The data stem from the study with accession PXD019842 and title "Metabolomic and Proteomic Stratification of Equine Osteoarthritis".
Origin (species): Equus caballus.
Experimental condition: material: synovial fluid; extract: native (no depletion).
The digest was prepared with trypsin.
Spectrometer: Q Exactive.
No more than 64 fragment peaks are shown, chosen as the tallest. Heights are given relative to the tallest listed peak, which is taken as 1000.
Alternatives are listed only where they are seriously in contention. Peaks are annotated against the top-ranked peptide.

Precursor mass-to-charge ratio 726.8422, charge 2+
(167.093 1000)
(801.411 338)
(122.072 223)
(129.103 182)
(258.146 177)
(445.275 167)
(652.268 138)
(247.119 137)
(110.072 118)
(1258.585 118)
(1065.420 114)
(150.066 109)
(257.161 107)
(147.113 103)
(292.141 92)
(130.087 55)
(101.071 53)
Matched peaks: 101.071 (immonium Q), 110.072 (immonium H), 129.103 (y1-18), 130.087 (y1-17), 147.113 (y1), 167.093 (a1), 257.161 (y2-18), 258.146 (y2-17), 292.141 (b2), 445.275 (y4), 652.268 (b6), 801.411 (y8), 1065.420 (b11), 1258.585 (y13)
ID: (cam)-HPGSSEPGSDGLQK
P(correct): 0.20
Could also be: H(cam)PGSSEPGSDGLQK [0.20]
These differ only in where the modification sits.
Precursor neutral mass: 1451.670 Da